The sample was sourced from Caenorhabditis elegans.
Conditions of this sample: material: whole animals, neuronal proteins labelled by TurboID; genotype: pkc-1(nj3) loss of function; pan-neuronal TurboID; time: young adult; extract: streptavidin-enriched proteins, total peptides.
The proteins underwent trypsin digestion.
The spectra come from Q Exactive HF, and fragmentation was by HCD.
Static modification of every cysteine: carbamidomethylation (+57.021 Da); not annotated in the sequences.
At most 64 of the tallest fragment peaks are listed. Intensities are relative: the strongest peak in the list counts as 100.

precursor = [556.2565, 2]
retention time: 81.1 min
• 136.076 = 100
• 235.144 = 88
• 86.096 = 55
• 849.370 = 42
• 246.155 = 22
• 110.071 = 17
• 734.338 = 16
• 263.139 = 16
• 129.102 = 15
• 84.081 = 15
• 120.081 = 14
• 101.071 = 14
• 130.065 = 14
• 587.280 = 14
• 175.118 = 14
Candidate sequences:
1. YVDFPEDAR - very high, 99%
Formula: C50H70N12O17
Calculated monoisotopic mass: 1110.4982 Da
Explained intensity: 71%
From protein: Methylcrotonoyl-CoA carboxylase subunit alpha, mitochondrial (mccc-1, O45430)
Precursor neutral mass: 1110.498 Da
Fragment annotation:
mz,ion
120.081,imm F
136.076,imm Y
175.118,y1
235.144,a2
246.155,y2
263.139,b2
587.280,y5
734.338,y6
849.370,y7